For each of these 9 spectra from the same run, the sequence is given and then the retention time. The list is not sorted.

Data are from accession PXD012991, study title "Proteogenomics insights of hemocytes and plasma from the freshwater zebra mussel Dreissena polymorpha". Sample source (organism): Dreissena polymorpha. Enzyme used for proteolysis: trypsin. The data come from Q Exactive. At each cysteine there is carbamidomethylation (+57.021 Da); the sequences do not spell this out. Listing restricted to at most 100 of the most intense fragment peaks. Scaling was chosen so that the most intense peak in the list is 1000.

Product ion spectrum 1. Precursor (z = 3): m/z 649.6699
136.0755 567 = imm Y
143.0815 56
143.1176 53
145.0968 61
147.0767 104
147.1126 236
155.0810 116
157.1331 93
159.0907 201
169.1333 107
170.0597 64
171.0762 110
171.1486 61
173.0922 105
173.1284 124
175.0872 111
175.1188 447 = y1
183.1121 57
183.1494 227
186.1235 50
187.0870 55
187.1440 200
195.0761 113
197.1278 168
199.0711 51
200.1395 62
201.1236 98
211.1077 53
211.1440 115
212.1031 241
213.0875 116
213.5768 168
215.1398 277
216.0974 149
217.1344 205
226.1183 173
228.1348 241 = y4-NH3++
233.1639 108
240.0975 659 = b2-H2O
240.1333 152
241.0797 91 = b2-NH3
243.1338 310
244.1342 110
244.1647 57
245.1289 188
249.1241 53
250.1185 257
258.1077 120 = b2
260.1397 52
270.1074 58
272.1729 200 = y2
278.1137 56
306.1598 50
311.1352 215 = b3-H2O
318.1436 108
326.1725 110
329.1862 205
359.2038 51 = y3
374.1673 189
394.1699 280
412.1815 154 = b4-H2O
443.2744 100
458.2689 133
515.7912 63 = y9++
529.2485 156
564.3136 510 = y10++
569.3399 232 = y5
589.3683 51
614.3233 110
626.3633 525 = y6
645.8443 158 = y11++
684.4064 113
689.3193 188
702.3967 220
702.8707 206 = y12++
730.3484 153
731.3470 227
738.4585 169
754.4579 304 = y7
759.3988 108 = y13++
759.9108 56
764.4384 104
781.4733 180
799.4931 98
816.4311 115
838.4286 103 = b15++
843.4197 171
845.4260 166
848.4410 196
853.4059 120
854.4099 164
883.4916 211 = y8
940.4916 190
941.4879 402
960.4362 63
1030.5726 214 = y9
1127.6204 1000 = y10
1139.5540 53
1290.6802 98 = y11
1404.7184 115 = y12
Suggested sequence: EQATINYPFEKGPLSPR
How sure: firm
Close rivals: -
Recorded at 59.1 min

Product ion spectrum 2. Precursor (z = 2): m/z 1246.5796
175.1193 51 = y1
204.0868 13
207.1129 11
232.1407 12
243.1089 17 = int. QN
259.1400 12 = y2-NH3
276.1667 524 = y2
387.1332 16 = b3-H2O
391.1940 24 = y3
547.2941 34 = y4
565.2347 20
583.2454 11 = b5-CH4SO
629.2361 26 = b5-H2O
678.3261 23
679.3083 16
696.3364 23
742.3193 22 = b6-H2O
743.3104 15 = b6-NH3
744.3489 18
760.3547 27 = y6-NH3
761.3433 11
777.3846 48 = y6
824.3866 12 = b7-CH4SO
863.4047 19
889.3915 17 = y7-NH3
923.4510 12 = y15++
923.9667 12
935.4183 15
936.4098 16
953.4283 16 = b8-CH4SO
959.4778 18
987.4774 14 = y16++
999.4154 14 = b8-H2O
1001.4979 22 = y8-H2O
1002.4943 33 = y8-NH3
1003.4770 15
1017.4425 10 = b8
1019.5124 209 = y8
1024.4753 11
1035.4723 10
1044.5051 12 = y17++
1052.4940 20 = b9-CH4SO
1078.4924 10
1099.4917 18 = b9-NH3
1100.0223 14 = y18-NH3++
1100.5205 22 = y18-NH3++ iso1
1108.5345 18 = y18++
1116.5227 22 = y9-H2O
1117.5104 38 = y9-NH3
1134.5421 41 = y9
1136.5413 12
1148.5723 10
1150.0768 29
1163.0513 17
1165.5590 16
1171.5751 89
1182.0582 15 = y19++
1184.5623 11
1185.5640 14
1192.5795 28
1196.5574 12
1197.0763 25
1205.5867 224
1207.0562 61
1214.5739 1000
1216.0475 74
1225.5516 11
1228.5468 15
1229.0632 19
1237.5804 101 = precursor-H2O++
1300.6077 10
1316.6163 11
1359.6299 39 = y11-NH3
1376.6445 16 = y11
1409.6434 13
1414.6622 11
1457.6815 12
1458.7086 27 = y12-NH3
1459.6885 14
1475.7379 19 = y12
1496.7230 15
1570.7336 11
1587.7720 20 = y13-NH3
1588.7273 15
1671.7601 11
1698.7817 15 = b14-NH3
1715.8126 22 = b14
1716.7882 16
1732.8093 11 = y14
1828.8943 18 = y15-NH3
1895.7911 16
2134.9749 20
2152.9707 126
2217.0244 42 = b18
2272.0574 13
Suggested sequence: EM(+15.99)QNQLQEVLEDLETERDTR
How sure: firm
Close rivals: -
Recorded at 77.8 min

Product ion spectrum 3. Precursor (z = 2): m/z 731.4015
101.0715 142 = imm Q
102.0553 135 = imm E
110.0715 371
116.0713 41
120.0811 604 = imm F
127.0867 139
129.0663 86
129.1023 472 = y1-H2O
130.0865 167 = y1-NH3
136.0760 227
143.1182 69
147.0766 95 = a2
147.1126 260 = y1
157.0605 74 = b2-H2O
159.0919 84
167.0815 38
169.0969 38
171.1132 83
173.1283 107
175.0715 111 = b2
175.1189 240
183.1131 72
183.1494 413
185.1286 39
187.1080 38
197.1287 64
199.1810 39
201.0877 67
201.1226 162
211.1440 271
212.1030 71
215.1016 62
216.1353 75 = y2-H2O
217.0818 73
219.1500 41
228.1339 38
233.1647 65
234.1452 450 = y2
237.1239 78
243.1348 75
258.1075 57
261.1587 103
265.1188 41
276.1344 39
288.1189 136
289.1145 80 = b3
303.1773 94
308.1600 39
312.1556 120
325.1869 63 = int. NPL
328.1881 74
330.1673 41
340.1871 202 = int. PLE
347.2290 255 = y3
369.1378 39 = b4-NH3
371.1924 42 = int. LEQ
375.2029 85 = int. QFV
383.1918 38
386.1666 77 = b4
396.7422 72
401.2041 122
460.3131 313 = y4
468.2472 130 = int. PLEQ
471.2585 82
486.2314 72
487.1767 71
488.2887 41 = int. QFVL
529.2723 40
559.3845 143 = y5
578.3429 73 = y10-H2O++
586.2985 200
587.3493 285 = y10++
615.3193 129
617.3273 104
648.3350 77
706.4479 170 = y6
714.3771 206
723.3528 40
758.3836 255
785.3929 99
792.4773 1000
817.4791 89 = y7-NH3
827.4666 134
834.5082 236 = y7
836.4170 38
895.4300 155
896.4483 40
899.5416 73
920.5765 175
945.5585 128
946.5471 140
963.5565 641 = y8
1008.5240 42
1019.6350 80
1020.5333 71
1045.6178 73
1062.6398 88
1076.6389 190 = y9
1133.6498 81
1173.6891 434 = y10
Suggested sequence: SSNPLEQFVLLSK
How sure: firm
Close rivals: -
Recorded at 80.3 min

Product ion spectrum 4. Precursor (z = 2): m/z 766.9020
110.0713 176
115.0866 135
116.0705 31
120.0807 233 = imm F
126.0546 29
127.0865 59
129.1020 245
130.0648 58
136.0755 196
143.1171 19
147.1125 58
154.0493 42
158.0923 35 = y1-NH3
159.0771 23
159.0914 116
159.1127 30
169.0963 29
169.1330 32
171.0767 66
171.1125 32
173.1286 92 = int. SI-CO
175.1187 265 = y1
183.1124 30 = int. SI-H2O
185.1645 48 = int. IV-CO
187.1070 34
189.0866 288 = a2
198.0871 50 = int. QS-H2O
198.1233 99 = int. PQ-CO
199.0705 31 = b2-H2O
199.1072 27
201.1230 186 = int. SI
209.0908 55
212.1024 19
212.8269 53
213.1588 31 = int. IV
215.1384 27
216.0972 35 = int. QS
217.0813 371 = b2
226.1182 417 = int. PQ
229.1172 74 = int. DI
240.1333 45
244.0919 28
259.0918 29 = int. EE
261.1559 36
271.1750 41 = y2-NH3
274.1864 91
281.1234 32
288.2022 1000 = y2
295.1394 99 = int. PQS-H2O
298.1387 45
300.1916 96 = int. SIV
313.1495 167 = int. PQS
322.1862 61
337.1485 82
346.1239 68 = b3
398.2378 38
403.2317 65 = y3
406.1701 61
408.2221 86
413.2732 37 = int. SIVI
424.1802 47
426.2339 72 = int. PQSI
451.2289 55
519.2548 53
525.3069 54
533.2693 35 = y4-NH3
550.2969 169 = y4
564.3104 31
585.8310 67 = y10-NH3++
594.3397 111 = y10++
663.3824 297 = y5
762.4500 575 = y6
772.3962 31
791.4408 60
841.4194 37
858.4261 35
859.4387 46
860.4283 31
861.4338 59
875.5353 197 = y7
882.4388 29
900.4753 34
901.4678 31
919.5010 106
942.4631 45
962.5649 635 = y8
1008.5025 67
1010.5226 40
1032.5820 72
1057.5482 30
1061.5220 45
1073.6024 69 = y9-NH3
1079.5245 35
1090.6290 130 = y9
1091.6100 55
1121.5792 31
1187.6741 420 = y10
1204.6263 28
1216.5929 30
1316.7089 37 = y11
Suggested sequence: SEEPQSIVIFDIR
How sure: firm
Close rivals: -
Recorded at 76.8 min

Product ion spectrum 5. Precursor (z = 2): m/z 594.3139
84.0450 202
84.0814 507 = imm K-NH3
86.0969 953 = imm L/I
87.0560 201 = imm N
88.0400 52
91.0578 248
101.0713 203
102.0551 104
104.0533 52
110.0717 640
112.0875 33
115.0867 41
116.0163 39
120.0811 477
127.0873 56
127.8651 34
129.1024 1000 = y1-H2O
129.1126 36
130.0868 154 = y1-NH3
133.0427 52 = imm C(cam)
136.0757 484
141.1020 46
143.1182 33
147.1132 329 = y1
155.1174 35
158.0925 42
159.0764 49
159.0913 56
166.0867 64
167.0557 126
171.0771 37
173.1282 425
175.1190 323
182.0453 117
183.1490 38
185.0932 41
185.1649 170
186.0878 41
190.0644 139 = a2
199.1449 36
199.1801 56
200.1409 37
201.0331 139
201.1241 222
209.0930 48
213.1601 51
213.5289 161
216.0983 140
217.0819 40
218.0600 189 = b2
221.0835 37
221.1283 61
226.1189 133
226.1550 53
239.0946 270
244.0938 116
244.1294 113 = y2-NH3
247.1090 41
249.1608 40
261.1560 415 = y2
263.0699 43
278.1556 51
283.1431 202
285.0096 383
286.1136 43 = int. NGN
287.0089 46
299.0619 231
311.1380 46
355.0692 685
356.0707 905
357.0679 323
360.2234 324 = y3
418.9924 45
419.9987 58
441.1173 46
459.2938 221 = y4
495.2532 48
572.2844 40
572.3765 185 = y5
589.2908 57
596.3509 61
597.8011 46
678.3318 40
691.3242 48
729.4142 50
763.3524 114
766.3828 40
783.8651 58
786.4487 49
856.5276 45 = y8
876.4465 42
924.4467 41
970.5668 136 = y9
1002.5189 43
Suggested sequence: GCNGNILVVNK
How sure: firm
Close rivals: -
Recorded at 39.2 min

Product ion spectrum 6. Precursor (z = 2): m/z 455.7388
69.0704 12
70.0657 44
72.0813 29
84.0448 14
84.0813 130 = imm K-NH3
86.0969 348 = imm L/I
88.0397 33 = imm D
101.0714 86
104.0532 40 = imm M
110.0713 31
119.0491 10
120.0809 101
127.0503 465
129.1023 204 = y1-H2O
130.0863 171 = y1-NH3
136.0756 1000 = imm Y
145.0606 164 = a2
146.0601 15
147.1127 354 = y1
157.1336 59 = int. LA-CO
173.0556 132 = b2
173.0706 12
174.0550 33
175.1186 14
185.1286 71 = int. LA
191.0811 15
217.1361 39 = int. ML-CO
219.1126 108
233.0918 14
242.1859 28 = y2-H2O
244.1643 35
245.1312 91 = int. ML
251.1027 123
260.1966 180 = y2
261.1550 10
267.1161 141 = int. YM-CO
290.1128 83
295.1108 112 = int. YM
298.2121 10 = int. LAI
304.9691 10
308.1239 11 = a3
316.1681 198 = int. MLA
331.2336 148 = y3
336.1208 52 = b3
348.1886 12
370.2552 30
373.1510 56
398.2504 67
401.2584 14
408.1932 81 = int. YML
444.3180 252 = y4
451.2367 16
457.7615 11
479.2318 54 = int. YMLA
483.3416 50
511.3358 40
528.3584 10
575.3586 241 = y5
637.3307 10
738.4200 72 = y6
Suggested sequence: GDYMLAIK
How sure: firm
Close rivals: -
Recorded at 53.2 min

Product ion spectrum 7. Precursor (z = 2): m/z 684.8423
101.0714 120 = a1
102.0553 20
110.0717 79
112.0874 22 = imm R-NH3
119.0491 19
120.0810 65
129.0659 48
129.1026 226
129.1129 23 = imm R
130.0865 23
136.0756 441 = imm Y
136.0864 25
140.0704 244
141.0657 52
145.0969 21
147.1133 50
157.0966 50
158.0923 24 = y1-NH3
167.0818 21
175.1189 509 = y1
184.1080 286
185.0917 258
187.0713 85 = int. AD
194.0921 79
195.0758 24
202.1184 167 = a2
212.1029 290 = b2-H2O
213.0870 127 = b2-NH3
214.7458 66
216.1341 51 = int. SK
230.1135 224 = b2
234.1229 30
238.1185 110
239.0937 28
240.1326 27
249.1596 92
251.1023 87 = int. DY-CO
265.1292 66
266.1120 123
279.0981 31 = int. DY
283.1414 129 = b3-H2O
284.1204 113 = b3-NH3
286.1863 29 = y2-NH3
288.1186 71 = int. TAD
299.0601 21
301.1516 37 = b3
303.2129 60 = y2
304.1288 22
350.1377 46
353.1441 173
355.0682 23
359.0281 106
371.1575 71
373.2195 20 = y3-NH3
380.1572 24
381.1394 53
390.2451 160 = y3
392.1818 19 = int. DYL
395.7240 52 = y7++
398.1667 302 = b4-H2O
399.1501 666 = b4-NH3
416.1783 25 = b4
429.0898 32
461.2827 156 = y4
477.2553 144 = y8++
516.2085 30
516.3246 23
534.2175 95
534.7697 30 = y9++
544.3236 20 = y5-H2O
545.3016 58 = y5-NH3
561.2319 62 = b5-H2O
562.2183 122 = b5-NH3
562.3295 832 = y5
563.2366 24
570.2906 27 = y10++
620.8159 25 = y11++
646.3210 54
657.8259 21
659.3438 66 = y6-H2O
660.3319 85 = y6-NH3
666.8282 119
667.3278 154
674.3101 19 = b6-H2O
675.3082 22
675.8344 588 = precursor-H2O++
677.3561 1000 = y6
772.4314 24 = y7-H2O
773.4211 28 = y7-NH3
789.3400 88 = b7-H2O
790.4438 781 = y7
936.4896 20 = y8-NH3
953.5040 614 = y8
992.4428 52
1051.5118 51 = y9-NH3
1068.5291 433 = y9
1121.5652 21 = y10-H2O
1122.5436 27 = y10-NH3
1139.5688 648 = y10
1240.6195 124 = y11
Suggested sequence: QTADYLDTASKR
How sure: firm
Close rivals: -
Recorded at 28.9 min

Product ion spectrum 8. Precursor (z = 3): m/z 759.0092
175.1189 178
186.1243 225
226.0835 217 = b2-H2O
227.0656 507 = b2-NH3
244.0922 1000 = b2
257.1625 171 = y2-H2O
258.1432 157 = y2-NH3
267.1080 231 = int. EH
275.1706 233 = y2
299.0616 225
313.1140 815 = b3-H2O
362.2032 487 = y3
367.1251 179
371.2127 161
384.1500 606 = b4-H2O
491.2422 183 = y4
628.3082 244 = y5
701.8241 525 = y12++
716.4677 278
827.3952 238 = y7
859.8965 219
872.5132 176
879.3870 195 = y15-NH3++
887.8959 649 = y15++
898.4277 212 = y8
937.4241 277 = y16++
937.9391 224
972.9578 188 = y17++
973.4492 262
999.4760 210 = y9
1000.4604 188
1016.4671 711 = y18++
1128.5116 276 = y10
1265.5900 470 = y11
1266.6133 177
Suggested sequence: DQSAVGWEHHETAAQHESQK
How sure: firm
Close rivals: -
Recorded at 21.2 min

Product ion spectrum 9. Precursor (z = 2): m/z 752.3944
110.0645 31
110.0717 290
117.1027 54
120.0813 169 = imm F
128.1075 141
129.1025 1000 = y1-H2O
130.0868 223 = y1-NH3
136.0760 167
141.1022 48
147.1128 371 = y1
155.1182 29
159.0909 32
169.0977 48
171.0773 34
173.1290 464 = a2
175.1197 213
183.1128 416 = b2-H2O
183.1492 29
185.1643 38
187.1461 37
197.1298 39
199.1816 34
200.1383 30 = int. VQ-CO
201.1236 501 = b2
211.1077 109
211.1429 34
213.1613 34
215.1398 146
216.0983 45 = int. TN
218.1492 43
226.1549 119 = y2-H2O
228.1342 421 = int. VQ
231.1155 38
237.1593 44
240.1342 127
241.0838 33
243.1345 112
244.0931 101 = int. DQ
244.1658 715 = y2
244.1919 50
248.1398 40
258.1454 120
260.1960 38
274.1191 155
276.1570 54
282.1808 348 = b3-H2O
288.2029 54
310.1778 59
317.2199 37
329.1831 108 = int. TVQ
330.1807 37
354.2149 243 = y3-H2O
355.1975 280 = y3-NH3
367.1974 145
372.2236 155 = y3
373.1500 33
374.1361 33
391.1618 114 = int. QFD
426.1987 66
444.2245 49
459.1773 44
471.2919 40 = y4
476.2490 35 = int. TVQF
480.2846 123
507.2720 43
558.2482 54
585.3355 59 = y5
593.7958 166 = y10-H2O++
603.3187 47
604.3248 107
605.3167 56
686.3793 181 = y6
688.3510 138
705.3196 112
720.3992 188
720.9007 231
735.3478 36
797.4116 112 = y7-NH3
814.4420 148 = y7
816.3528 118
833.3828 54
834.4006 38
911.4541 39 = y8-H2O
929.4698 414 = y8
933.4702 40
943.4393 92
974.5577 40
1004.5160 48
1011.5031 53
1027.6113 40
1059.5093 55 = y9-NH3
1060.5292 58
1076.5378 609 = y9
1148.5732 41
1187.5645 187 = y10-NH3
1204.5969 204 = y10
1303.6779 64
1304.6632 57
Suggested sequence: VTVQFDQTNVQPK
How sure: firm
Close rivals: -
Recorded at 45.6 min